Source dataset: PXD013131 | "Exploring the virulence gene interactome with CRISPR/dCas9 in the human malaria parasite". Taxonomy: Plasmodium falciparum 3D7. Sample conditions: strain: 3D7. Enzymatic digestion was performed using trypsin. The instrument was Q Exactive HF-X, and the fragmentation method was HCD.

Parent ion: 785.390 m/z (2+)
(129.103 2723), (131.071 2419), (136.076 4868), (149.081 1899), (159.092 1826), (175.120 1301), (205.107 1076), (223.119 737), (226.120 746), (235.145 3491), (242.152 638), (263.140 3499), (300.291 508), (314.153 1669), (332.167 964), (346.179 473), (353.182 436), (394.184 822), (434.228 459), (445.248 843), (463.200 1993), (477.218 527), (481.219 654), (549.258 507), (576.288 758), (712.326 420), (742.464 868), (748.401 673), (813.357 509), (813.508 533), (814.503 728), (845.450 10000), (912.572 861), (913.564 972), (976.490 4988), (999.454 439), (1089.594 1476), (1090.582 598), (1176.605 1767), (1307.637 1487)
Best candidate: YVMSIMPGTVSATGR
Match confidence: 0.99
PTMs: none
Theoretical neutral mass: 1568.7691 Da
Share of listed intensity explained: 65%
Cleavages seen: 7 of 14
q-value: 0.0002
Source protein: DNA replication licensing factor MCM3 (PF3D7_0527000, Q8I3J5)
Location: 453-467
Protein's organism: Plasmodium falciparum
Measured neutral mass: 1568.765 Da
Order not shown by the fragments: Y1-V2, G8-G14
Fragment matches: 845.450 (y9), 976.490 (y10), 136.076 (immonium Y), 263.140 (b2), 235.145 (a2), 463.200 (b4-H2O), 1176.605 (y12), 314.153 (internal MSI-H2O), 1307.637 (y13), 1089.594 (y11), 175.120 (y1), 332.167 (internal MSI), 394.184 (b3), 576.288 (b5-H2O), 748.401 (y8), 481.219 (b4)